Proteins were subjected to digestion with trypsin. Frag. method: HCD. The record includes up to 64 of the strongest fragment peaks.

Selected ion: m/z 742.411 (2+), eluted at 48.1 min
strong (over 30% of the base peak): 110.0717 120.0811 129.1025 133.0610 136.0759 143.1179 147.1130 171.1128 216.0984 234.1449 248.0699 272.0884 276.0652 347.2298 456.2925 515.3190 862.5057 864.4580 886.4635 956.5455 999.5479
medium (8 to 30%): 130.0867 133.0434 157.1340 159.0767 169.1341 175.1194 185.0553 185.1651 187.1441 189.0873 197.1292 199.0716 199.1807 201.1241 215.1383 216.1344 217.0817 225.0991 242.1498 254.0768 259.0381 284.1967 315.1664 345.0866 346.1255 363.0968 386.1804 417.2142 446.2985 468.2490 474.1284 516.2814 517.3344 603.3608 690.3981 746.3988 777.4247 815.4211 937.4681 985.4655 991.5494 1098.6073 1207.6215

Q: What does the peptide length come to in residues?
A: The peptide has 15 residues.

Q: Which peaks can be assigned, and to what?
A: y(1)-H2O 129.1025, y(1)-NH3 130.0867, a(2) 143.1179, y(1) 147.1130, b(2) 171.1128, b(5)-NH3 468.2490, y(5) 515.3190, y(8) 815.4211, y(9) 886.4635, y(10) 999.5479, y(11) 1098.6073

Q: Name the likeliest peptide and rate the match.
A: GLSQVIADNAPSAIK [almost certain, 99%]
Probably co-isolated: DC(+57.02)SEEPTFAVLSK (2+, m/z 741.84): y(2) 234.1449, b(2) 276.0652, y(3) 347.2298, b(3) 363.0968, y(4) 446.2985, y(5) 517.3344, y(8) 862.5057, y(9) 991.5494, y(11) 1207.6215